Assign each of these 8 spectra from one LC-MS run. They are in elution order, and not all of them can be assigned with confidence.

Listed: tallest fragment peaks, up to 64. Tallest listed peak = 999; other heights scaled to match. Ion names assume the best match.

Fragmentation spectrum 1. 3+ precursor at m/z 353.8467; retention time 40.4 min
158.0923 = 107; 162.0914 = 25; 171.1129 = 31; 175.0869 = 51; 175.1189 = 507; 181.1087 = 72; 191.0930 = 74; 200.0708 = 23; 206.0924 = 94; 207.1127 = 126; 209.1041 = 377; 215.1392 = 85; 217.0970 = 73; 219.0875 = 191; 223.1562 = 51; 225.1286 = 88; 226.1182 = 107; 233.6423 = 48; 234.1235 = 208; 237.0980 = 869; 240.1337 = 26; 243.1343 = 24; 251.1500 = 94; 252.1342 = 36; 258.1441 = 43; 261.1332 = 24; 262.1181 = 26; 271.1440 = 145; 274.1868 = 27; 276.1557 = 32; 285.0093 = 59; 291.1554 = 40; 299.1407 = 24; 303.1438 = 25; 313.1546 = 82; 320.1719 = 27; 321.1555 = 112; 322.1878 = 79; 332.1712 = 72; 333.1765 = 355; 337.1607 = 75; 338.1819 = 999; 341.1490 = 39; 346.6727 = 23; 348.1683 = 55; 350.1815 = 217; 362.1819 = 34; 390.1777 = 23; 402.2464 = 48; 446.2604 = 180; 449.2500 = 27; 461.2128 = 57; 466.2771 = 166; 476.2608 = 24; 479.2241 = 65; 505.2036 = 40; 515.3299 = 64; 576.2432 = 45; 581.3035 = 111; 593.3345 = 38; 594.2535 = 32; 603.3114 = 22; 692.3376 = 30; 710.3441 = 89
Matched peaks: 175.1189 y1 +R; 338.1819 y2 +Y; 466.2771 y3 +K; 233.6423 y3++; 581.3035 y4 +D; 291.1554 y4++; 710.3441 y5 +E; 237.0980 b2 +[Formyl]-AH; 350.1815 b3 +L; 479.2241 b4 +E; 594.2535 b5 +D; 158.0923 y1-NH3; 320.1719 y2-H2O; 321.1555 y2-NH3; 449.2500 y3-NH3; 225.1286 y3-NH3++; 692.3376 y5-H2O; 346.6727 y5-H2O++; 219.0875 b2-H2O; 332.1712 b3-H2O; 461.2128 b4-H2O; 576.2432 b5-H2O; 209.1041 a2; 322.1878 a3; 348.1683 parent-NH3+++; 215.1392 internal-LE-CO; 223.1562 internal-HL-CO; 243.1343 internal-LE; 251.1500 internal-HL
Proposed peptide: [Formyl]-AHLEDKYR
Estimated confidence: 90%
Explained intensity: 66%
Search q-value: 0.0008
Residues whose order the peaks leave open: A1-H2

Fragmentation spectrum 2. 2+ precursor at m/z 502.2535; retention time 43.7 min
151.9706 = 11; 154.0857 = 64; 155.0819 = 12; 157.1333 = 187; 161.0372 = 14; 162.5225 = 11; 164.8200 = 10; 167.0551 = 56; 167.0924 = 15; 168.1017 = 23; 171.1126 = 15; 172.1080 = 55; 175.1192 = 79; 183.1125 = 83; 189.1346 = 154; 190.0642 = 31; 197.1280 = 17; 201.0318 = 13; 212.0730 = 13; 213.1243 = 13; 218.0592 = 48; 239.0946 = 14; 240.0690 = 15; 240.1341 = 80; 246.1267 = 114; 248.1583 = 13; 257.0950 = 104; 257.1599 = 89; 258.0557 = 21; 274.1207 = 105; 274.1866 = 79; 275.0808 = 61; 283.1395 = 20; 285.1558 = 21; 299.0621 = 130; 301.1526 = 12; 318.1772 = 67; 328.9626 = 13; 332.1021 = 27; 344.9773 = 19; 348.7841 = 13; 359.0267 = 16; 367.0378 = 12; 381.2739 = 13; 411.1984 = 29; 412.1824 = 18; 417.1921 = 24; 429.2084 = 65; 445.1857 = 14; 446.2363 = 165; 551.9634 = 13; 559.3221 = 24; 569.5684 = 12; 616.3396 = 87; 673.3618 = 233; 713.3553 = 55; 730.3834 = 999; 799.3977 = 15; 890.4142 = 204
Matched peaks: 175.1192 y1 +R; 318.1772 y2 +E[Methyl]; 446.2363 y3 +Q; 559.3221 y4 +I; 616.3396 y5 +G; 673.3618 y6 +G; 730.3834 y7 +G; 890.4142 y8 +C[Carbamidomethyl]; 274.1207 b2 +LC[Carbamidomethyl]; 445.1857 b5 +GGG; 301.1526 y2-NH3; 429.2084 y3-NH3; 713.3553 y7-NH3; 246.1267 a2; 417.1921 a5; 171.1126 internal-GI; 190.0642 internal-C[Carbamidomethyl]G-CO; 218.0592 internal-C[Carbamidomethyl]G; 275.0808 internal-C[Carbamidomethyl]GG; 285.1558 internal-GGGI; 332.1021 internal-C[Carbamidomethyl]GGG
Proposed peptide: LC[Carbamidomethyl]GGGIQE[Methyl]R
Estimated confidence: 50%
Competing matches: LC[Carbamidomethyl]GGGIQER[Methyl], 40%
The site of the modification is ambiguous.

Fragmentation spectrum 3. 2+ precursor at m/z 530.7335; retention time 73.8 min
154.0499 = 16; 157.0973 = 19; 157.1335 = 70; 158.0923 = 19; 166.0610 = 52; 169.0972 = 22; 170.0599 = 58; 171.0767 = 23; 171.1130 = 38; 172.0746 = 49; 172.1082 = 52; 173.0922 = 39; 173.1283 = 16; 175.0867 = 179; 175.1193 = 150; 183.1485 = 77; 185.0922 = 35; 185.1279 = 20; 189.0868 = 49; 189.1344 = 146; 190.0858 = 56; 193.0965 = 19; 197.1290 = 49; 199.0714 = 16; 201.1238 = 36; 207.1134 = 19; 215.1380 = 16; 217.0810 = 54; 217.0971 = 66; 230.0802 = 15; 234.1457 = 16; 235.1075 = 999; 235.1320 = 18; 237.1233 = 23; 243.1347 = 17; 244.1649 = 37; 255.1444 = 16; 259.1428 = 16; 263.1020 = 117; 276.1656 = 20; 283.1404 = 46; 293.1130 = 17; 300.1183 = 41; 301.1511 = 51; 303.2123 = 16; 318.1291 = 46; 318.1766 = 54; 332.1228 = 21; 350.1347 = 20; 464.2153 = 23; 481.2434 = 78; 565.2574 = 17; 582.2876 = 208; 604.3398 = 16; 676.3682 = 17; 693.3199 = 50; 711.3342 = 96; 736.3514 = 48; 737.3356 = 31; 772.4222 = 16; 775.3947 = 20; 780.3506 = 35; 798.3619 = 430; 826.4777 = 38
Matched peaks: 175.1193 y1 +R; 318.1766 y2 +E[Methyl]; 481.2434 y3 +Y; 582.2876 y4 +T; 711.3342 y5 +E; 798.3619 y6 +S; 263.1020 b2 +DF; 350.1347 b3 +S; 158.0923 y1-NH3; 301.1511 y2-NH3; 464.2153 y3-NH3; 565.2574 y4-NH3; 693.3199 y5-H2O; 780.3506 y6-H2O; 332.1228 b3-H2O; 235.1075 a2; 189.0868 internal-SE-CO; 199.0714 internal-SE-H2O; 217.0810 internal-SE; 300.1183 internal-SET-H2O; 318.1291 internal-SET
Proposed peptide: DFSETYE[Methyl]R
Estimated confidence: 65%
Competing matches: DFSETYER[Methyl], 25%
The site of the modification is ambiguous.

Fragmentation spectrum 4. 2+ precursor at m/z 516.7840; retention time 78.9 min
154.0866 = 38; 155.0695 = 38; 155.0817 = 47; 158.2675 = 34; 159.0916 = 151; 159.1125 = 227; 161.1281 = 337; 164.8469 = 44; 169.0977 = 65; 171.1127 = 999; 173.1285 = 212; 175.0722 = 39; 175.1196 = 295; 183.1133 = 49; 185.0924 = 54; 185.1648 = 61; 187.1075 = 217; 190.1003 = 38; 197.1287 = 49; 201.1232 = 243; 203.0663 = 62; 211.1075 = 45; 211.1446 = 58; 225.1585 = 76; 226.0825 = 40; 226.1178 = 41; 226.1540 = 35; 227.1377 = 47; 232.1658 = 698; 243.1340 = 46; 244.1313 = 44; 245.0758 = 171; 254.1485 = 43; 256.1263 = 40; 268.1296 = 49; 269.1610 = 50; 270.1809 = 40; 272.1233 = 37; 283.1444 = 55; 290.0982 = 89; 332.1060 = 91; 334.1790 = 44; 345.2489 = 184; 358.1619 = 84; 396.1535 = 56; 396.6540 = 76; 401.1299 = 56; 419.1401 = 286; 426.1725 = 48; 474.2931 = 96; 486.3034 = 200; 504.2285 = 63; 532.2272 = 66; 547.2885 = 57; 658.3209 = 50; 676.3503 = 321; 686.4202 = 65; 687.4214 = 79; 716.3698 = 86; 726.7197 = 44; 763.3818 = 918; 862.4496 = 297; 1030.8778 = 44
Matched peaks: no assignments
Proposed peptide: no confident match

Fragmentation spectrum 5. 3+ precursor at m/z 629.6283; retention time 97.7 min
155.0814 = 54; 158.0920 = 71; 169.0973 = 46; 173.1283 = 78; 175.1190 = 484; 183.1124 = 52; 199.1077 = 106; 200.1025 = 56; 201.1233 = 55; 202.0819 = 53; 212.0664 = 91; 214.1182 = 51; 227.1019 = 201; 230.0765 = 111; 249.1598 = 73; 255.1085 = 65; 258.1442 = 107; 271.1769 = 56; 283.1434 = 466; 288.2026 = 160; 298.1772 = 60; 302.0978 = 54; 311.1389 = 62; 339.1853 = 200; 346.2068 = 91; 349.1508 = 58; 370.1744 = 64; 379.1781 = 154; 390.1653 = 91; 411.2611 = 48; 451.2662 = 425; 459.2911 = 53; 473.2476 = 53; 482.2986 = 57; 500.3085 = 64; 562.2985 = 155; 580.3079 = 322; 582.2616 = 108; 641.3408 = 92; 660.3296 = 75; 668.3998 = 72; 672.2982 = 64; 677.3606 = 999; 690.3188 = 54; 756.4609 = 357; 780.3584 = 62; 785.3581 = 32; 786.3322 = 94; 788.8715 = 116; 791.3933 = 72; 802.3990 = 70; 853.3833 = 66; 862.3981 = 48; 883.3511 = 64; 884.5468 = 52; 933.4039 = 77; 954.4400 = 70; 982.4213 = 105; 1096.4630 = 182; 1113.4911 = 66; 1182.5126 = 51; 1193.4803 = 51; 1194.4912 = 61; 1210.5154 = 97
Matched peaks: 175.1190 y1 +R; 288.2026 y2 +L; 451.2662 y3 +Y; 580.3079 y4 +E; 677.3606 y5 +P; 339.1853 y5++; 788.8715 y12++; 862.3981 y13++ +F; 311.1389 b2 +YF; 582.2616 b4 +DR; 853.3833 b6 +VD[Carbamidomethyl]; 982.4213 b7 +E; 1096.4630 b8 +N; 1210.5154 b9 +N; 158.0920 y1-NH3; 271.1769 y2-NH3; 562.2985 y4-H2O; 660.3296 y5-NH3; 780.3584 y12-NH3++; 1193.4803 b9-NH3; 283.1434 a2; 1182.5126 a9; 199.1077 internal-PE-CO; 227.1019 internal-PE; 302.0978 internal-D[Carbamidomethyl]E; 390.1653 internal-PEY; 1194.4912 b9-NH3 M+1
Proposed peptide: YFDRVD[Carbamidomethyl]ENNPEYLR
Estimated confidence: 60%
Competing matches: YFD[Carbamidomethyl]RVDENNPEYLR, 10%
The site of the modification is ambiguous.

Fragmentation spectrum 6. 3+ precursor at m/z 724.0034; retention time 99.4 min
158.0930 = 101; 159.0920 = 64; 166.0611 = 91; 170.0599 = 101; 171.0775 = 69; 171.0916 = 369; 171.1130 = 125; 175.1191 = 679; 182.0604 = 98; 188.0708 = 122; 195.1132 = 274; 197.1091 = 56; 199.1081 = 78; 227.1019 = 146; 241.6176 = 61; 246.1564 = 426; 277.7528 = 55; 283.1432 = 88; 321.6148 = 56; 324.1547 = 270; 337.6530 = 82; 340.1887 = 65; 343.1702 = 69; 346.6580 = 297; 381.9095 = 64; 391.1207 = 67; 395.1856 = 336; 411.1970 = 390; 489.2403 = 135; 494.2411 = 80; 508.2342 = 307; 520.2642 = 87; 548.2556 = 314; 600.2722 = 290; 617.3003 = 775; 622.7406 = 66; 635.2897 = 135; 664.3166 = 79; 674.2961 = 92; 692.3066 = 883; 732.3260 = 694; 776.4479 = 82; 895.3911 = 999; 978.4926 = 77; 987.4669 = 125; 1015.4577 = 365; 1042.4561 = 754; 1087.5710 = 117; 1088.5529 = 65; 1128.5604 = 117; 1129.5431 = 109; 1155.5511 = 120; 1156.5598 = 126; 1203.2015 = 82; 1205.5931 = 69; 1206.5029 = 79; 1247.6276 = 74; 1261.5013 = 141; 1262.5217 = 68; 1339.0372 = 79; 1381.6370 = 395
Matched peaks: 175.1191 y1 +R; 246.1564 y2 +A; 489.2403 y4 +NE; 617.3003 y5 +Q; 732.3260 y6 +D; 895.3911 y7 +Y; 1042.4561 y8 +F; 1155.5511 y9 +L; 1381.6370 y11 +PE; 411.1970 b3 +[Formyl]-RPE; 548.2556 b4 +H; 635.2897 b5 +S; 692.3066 b6 +G; 346.6580 b6++; 395.1856 b7++ +P; 1015.4577 b9 +PE; 508.2342 b9++; 158.0930 y1-NH3; 600.2722 y5-NH3; 674.2961 b6-H2O; 337.6530 b6-H2O++; 520.2642 a4; 664.3166 a6; 987.4669 a9; 195.1132 internal-PP; 199.1081 internal-PE-CO; 227.1019 internal-PE; 324.1547 internal-PPE; 340.1887 internal-PEL; 1156.5598 y9 M+1
Proposed peptide: [Formyl]-RPEHSGPPELFYDQNEAR
Estimated confidence: 90%
Explained intensity: 77%
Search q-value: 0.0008
Residues whose order the peaks leave open: R1-E3, P8-E9, N15-E16

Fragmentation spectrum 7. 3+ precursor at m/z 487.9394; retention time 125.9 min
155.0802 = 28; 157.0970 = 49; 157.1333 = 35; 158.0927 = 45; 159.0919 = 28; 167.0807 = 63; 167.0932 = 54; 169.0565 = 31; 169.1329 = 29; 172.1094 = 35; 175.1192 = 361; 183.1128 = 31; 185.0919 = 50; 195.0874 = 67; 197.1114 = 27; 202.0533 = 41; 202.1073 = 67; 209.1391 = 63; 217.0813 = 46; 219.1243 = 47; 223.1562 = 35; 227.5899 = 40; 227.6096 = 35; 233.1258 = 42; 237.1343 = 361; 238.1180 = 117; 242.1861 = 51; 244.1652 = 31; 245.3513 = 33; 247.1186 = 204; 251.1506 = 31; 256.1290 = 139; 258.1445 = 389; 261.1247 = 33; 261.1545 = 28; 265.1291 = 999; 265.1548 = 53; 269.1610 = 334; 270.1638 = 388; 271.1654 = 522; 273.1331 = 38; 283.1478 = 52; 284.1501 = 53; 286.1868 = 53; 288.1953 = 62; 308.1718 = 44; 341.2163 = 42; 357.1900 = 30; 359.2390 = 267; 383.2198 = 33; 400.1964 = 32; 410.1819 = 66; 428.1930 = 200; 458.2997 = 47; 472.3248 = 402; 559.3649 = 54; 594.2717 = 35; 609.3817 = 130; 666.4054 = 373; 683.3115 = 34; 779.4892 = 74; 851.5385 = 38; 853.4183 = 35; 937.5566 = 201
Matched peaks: 175.1192 y1 +R; 359.2390 y3 +AI; 472.3248 y4 +L; 609.3817 y5 +H; 666.4054 y6 +G; 779.4892 y7 +L; 937.5566 y9 +SA; 265.1291 b2 +[Formyl]-VH; 428.1930 b3 +Y; 683.3115 b6 +PSA; 853.4183 b8 +LG; 158.0927 y1-NH3; 247.1186 b2-H2O; 410.1819 b3-H2O; 594.2717 b5-H2O; 237.1343 a2; 400.1964 a3; 157.0970 internal-PS-CO; 167.0807 internal-PS-H2O; 167.0932 internal-GH-CO; 185.0919 internal-PS; 195.0874 internal-GH; 223.1562 internal-HL-CO; 238.1180 internal-PSA-H2O; 251.1506 internal-HL; 256.1290 internal-PSA; 261.1247 internal-YP; 308.1718 internal-LGH
Proposed peptide: [Formyl]-VHYPSALGHLAIR
Estimated confidence: 45%

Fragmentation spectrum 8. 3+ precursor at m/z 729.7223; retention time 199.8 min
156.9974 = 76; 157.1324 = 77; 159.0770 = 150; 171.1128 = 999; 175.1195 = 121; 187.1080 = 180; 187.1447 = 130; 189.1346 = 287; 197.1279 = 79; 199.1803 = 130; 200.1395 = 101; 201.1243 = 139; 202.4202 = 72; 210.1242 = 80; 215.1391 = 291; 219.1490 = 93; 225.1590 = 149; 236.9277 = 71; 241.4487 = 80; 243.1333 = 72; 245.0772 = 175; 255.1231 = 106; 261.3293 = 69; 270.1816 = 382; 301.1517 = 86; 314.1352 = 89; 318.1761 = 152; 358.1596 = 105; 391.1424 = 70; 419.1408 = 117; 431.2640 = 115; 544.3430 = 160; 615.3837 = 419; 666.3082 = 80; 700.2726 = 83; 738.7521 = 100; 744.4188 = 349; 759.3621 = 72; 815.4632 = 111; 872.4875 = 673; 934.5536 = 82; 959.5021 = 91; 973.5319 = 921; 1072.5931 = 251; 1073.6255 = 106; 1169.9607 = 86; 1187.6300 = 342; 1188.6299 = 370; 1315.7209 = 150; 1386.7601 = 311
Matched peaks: 175.1195 y1 +R; 318.1761 y2 +E[Methyl]; 431.2640 y3 +L; 544.3430 y4 +L; 615.3837 y5 +A; 744.4188 y6 +E; 815.4632 y7 +A; 872.4875 y8 +G; 973.5319 y9 +T; 1072.5931 y10 +V; 1187.6300 y11 +D; 1315.7209 y12 +K; 1386.7601 y13 +A; 959.5021 y18++; 171.1128 b2 +GL; 270.1816 b3 +V; 301.1517 y2-NH3; 159.0770 internal-TG; 187.1080 internal-VS; 200.1395 internal-AK; 201.1243 internal-VT; 215.1391 internal-EL-CO; 243.1333 internal-EL; 245.0772 internal-DE; 358.1596 internal-DEL; 419.1408 internal-SSDE; 1188.6299 y11 M+1
Proposed peptide: GLVSSDELAKDVTGAEALLE[Methyl]R
Estimated confidence: 60%
Competing matches: GLVSSDELAKDVTGAEALLER[Methyl], 30%
The site of the modification is ambiguous.

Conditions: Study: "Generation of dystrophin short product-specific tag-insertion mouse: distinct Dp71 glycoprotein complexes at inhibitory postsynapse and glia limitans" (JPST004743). The biological source of the sample is Mus musculus. Digest: trypsin. Acquisition details: instrument Q Exactive, fragmentation HCD.